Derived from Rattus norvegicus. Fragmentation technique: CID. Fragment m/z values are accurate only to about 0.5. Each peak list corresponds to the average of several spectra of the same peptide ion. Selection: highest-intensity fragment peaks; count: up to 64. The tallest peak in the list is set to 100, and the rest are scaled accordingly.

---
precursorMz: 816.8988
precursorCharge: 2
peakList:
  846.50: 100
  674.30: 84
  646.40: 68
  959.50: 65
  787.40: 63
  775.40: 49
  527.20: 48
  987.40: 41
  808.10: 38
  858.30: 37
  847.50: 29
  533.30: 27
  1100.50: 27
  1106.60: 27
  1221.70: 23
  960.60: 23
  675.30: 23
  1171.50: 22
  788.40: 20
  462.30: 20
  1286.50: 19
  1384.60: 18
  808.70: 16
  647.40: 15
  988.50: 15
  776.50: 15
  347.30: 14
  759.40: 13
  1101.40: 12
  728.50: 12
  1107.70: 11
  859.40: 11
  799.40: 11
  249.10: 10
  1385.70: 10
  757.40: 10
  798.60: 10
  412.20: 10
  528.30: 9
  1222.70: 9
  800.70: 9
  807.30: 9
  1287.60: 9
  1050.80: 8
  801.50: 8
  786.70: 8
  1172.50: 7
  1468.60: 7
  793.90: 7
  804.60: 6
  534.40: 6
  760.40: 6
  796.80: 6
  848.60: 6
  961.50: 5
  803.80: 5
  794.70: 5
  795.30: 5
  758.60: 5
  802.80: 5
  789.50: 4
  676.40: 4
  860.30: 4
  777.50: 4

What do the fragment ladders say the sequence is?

The neutral mass calculated from the precursor m/z 816.8988 and charge 2+ is 1631.783 Da.

y-ion series, C-terminus onward, starting at 19.018 (water plus a proton):
y? 347.30: +328.28 = unidentified residues
y? 462.30: +115.00 = D
y? 533.30: +71.00 = A
y? 646.40: +113.10 = L/I
y? 775.40: +129.00 = E
y? 846.50: +71.10 = A
y? 959.50: +113.00 = L/I
y? 1106.60: +147.10 = F
y? 1221.70: +115.10 = D
y? 1384.60: +162.90 = Y
Difference between MH+ and the last y ion: 248.19 = a gap (could be F + T, or M(+15.99) + T, in either order)

We read the b series from the N-terminus, starting from a proton (1.007):
b2 249.10: +248.09 = a gap (could be F + T, or M(+15.99) + T, in either order)
b3 412.20: +163.10 = Y
b4 527.20: +115.00 = D
b5 674.30: +147.10 = F
b6 787.40: +113.10 = L/I
b7 858.30: +70.90 = A
b8 987.40: +129.10 = E
b9 1100.50: +113.10 = L/I
b10 1171.50: +71.00 = A
b11 1286.50: +115.00 = D
Difference between MH+ less water and the last b ion: 328.28 = unidentified residues

These steps get as far as [248.09 Da]YDFLAELAD[328.28 Da], leaving the gaps open. I and L are not distinguished.

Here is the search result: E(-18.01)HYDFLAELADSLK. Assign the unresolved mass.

The gap of 248.09 is E(-18.01)H, calculated 248.091.
The gap of 328.28 is SLK, calculated 328.211.
Whole peptide: calculated 1631.783 Da, measured 1631.783.

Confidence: 0.99
Identified fragments: {"347.30": "y3 +SLK", "462.30": "y4 +D", "533.30": "y5 +A", "646.40": "y6 +L", "775.40": "y7 +E", "846.50": "y8 +A", "959.50": "y9 +L", "1106.60": "y10 +F", "1221.70": "y11 +D", "1384.60": "y12 +Y", "249.10": "b2 +E(-18.01)H", "412.20": "b3 +Y", "527.20": "b4 +D", "674.30": "b5 +F", "787.40": "b6 +L", "858.30": "b7 +A", "987.40": "b8 +E", "1100.50": "b9 +L", "1171.50": "b10 +A", "1286.50": "b11 +D", "757.40": "y7-H2O", "1468.60": "b13-H2O", "759.40": "a6", "808.10": "parent-H2O++", "528.30": "b4 isotope", "534.40": "y5 isotope", "647.40": "y6 isotope", "675.30": "b5 isotope", "758.60": "y7-H2O isotope", "776.50": "y7 isotope", "788.40": "b6 isotope", "847.50": "y8 isotope", "859.40": "b7 isotope", "960.60": "y9 isotope", "988.50": "b8 isotope", "1101.40": "b9 isotope", "1107.70": "y10 isotope", "1172.50": "b10 isotope", "1222.70": "y11 isotope", "1287.60": "b11 isotope", "1385.70": "y12 isotope"}